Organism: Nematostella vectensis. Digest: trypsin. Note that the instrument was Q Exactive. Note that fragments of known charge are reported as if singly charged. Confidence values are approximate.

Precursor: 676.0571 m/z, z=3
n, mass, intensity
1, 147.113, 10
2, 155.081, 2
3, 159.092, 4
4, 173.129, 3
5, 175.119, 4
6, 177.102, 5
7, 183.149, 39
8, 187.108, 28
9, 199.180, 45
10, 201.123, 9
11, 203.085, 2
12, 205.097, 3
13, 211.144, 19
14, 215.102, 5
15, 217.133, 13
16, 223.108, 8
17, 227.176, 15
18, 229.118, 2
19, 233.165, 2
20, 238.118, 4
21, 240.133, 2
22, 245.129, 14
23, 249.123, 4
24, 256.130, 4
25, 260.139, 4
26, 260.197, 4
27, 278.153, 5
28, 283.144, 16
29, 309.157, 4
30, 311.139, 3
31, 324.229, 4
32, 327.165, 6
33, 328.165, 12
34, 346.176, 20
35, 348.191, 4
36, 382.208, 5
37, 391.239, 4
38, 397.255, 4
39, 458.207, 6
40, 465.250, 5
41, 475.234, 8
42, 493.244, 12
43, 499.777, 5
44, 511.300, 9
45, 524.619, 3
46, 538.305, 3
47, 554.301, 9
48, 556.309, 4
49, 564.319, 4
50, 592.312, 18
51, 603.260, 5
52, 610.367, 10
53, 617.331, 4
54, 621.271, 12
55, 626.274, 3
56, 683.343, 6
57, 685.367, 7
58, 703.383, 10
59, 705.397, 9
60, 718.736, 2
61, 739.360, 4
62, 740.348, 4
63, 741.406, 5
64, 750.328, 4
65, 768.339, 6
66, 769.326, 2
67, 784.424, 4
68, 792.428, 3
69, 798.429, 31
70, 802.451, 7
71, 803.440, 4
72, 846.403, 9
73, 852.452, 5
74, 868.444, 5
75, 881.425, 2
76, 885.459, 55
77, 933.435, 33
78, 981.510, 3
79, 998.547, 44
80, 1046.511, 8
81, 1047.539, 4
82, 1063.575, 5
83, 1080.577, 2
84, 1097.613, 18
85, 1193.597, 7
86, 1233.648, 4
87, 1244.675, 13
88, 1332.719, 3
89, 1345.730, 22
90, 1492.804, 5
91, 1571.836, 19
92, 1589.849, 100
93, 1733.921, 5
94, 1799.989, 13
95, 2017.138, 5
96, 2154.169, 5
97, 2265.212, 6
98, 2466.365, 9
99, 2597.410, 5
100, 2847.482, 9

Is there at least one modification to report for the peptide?
No, there is none to report.

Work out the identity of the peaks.
147.11 y1+ +K, 260.20 y2+ +L, 397.26 y3+ +H, 511.30 y4+ +N, 610.37 y5+ +V, 741.41 y6+ +M, 798.43 y7+ +G, 885.46 y8+ +S, 998.55 y9+ +L, 499.78 y9++, 1097.61 y10+ +V, 1244.68 y11+ +F, 1345.73 y12+ +T, 1492.80 y13+ +F, 1589.85 y14+ +P, 1799.99 y16+ +PL, 227.18 b2+ +LL, 324.23 b3+ +P, 981.51 y9-NH3+, 1080.58 y10-NH3+, 1571.84 y14-H2O+, 199.18 a2+, 173.13 internal-LS-CO, 183.15 internal-LP-CO, 201.12 internal-LS, 211.14 internal-LP, 217.13 internal-PF-CO, 245.13 internal-PF, 249.12 internal-FT, 328.17 internal-PFT-H2O, 346.18 internal-PFT, 348.19 internal-TFV, 493.24 internal-PFTF, 556.31 internal-PLPFT, 592.31 internal-PFTFV, 703.38 internal-PLPFTF, 705.40 internal-PFTFVL

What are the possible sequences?
1. LLPLPFTFVLSGMVNHLK - confident

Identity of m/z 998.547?
mz=998.547; ion=y9+; description=the last 9 residues (LSGMVNHLK), charge 1+

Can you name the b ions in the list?
b2 and b3.